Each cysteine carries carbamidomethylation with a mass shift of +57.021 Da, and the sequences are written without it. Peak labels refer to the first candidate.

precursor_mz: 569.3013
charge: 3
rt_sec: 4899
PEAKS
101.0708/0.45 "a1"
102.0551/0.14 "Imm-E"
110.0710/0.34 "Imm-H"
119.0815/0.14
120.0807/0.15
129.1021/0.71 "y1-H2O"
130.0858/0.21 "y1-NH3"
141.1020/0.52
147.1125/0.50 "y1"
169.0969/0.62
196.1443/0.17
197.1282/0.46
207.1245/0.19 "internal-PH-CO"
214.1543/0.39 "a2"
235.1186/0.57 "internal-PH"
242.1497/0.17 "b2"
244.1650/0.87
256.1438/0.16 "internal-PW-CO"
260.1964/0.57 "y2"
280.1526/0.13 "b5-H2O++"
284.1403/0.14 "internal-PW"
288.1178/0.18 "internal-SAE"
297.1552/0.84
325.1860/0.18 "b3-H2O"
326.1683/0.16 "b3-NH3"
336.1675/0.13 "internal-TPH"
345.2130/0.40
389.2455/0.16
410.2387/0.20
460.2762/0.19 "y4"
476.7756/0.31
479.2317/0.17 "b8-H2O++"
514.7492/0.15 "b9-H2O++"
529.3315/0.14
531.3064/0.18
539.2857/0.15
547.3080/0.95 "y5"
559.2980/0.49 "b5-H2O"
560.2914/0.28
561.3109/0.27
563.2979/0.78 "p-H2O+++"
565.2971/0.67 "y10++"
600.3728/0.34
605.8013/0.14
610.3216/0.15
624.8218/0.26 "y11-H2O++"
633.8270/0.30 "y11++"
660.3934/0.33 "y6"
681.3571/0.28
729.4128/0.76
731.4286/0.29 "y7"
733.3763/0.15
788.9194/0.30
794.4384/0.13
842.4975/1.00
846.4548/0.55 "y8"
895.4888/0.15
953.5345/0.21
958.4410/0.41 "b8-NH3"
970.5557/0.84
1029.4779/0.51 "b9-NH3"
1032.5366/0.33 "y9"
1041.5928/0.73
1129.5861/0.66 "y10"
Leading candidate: QLTPHPWDALSAELK
Confidence: 0.99
Modified residues: none
Formula: C78H120N20O23
Matched intensity: 53%
Bond coverage: 11 of 14
Precursor neutral mass: 1704.882 Da
Order not fixed by the main ion series: Q1-L2, T3-P4, A12-E13

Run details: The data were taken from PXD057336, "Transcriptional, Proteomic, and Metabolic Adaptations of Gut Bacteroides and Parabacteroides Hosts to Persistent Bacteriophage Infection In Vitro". Enzyme: trypsin. Fragmentation was carried out by HCD, with Orbitrap Exploris 480 as the instrument.